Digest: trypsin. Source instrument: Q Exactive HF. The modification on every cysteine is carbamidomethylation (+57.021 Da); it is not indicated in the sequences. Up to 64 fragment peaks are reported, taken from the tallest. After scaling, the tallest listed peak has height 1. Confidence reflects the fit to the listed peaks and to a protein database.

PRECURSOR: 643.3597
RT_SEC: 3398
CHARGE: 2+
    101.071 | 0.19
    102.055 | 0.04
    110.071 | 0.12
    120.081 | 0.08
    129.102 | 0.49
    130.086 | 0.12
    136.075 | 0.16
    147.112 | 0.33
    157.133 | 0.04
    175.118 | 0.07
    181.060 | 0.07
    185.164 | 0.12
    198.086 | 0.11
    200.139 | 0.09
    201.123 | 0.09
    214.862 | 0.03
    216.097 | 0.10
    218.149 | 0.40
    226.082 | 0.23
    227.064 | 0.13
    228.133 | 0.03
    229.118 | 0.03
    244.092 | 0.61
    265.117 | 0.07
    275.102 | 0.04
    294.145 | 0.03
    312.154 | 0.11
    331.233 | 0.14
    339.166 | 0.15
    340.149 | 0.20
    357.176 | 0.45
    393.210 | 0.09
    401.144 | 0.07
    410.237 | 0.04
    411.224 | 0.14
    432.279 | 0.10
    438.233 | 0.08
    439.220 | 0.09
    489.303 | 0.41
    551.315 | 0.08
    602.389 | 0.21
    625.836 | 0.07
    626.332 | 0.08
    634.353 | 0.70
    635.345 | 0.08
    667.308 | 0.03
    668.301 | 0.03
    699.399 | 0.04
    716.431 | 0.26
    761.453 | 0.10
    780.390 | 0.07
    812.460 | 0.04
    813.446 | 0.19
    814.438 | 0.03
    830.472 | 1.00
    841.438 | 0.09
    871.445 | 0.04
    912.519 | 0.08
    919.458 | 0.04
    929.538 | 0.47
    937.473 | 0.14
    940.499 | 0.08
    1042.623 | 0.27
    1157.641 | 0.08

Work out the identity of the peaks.
830.472 = y8, 634.353 = prec-H2O²⁺, 244.092 = b2, 129.102 = y1-H2O, 929.538 = y9, 357.176 = b3, 489.303 = y5, 218.149 = y2, 147.112 = y1, 1042.623 = y10, 716.431 = y7, 226.082 = b2-H2O, 602.389 = y6, 340.149 = b3-NH3, 813.446 = y8-NH3, 101.071 = a1, 339.166 = b3-H2O, 331.233 = y3, 937.473 = b9-H2O, 227.064 = b2-NH3, 130.086 = y1-NH3, 432.279 = y4, 216.097 = a2, 439.220 = b4-NH3, 201.123 = y2-NH3, 200.139 = y2-H2O, 438.233 = b4-H2O, 1157.641 = y11, 912.519 = y9-NH3, 780.390 = b7-NH3, 699.399 = y7-NH3, 812.460 = y8-H2O, 667.308 = b6-NH3, 229.118 = internal-DL, 228.133 = internal-NL

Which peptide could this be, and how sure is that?
QDLVNNLGTIAK (prob. 0.99)

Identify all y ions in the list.
y1, y2, y3, y4, y5, y6, y7, y8, y9, y10 and y11.

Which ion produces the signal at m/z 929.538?
The peak at m/z 929.538 is assigned to y9, which represents the last 9 residues (VNNLGTIAK), charge 1+.